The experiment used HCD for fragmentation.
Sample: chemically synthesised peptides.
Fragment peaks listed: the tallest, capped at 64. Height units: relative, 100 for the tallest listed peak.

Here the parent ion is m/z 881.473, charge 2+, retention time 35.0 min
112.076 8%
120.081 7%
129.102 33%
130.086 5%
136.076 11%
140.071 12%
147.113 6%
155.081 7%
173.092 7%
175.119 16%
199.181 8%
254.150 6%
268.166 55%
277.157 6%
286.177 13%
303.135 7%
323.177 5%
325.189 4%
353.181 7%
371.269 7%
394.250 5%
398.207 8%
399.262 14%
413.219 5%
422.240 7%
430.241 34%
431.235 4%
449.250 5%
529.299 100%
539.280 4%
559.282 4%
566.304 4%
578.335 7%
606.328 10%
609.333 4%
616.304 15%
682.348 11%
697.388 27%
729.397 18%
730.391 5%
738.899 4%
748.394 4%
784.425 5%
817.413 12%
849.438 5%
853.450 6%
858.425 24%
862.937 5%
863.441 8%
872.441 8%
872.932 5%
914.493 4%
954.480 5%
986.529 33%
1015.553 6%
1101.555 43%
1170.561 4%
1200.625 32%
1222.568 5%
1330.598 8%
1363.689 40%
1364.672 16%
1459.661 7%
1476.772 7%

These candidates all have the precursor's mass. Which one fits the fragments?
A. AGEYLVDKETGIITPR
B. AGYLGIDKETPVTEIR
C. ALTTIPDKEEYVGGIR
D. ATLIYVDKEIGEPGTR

ATLIYVDKEIGEPGTR (D).

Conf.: very strong
Peak identities:
- b3-H2O, 268.17
- y10, 1101.56
- y12, 1363.69
- y4, 430.24
- y9, 986.53
- y11, 1200.63
- y8, 858.43
- y7, 729.40
- y1, 175.12
- y6, 616.30
- b4, 399.26
- b3, 286.18
- immonium Y, 136.08
- y12^2, 682.35
- b2-H2O, 155.08
- y13, 1476.77
- b2, 173.09
- a4, 371.27
- b9-H2O, 1015.55
- int. IY, 277.16
- y4-NH3, 413.22
- y5, 559.28
- y13^2, 738.90